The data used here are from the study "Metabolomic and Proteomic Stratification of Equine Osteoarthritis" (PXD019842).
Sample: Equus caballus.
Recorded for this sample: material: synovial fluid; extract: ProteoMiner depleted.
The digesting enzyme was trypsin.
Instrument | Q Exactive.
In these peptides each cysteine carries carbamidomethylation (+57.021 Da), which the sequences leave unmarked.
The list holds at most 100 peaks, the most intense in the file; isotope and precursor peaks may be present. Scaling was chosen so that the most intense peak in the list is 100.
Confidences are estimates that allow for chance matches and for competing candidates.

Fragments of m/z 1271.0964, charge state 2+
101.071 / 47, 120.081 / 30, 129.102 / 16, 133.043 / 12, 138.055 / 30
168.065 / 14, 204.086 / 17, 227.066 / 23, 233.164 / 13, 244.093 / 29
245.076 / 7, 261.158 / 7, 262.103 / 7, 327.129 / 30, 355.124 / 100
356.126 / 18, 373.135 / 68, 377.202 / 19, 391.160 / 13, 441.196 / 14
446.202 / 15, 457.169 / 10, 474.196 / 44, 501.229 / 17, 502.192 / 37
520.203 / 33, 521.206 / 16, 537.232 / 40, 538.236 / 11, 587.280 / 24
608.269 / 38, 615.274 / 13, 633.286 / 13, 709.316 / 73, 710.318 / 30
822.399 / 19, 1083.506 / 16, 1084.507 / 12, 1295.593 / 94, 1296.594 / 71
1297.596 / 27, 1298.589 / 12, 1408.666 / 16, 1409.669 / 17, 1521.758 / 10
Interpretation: EDQFLSDGQLLPDNFITACTEK (99%)
Mods: only the fixed ones
Theoretical neutral mass: 2540.1741 Da
Matched intensity: 90%
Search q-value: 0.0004
Measured neutral mass: 2540.178 Da
Order taken from the database: E1-D2, S6-Q9, P12-D13, N14-F15, T20-K22
Matched peaks:
377.20	y3
537.23	y4
608.27	y5
709.32	y6
822.40	y7
1083.51	y9
1295.59	y11
1408.67	y12
1521.76	y13
245.08	b2
373.14	b3
520.20	b4
633.29	b5
129.10	y1-H2O
227.07	b2-H2O
355.12	b3-H2O
502.19	b4-H2O
615.27	b5-H2O
233.16	int. FL-CO
244.09	int. DQ
261.16	int. FL
327.13	int. PDN
391.16	int. DQF
474.20	int. PDNF
587.28	int. PDNFI
101.07	immonium Q
120.08	immonium F
133.04	immonium C(cam)
356.13	b3-H2O isotope
521.21	b4 isotope
538.24	y4 isotope
710.32	y6 isotope
1084.51	y9 isotope
1296.59	y11 isotope
1297.60	y11 2nd isotope
1298.59	y11 3rd isotope
1409.67	y12 isotope